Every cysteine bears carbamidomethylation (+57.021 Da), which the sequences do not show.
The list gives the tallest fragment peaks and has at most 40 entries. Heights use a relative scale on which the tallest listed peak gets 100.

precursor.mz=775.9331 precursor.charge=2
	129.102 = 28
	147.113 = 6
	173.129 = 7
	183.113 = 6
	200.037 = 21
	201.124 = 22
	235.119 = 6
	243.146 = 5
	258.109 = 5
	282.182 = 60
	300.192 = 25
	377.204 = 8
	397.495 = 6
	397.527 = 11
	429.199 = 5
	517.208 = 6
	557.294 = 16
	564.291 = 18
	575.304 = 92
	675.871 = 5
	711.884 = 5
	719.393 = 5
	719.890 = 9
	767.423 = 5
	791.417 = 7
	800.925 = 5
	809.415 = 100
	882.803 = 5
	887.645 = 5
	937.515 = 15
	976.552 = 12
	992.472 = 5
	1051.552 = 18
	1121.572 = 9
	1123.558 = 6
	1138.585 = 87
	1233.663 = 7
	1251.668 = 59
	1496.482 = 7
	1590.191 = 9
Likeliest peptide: LSVLSNKPHPTTEK
Match confidence: secure
Alternatives: nothing close
Modifications: none
Chemical formula: C68H115N19O22
Calculated mass: 1549.8464 Da
Share of listed intensity explained: 81%
Backbone bonds with an ion: 10 of 13
From protein: phosphoglycolate phosphatase (FUT82_07355, A0A0B7GTT1)
Residues: 107-120
Precursor neutral mass: 1549.852 Da
Assignments: 147.113 (y1), 377.204 (y3), 575.304 (y5), 809.415 (y7), 937.515 (y8), 1051.552 (y9), 1138.585 (y10), 1251.668 (y11), 675.871 (y12²⁺), 719.393 (y13²⁺), 201.124 (b2), 300.192 (b3), 976.552 (b9), 129.102 (y1-H2O), 557.294 (y5-H2O), 1233.663 (y11-H2O), 183.113 (b2-H2O), 282.182 (b3-H2O), 173.129 (a2), 767.423 (precursor-NH3²⁺), 235.119 (int PH), 243.146 (int NK), 429.199 (int PTTE)

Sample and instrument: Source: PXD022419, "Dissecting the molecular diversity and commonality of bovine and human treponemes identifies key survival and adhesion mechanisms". Recorded for this sample: organism: Treponema phagedenis; material: cell pellet. Protease used: trypsin. Note that the instrument was Q Exactive.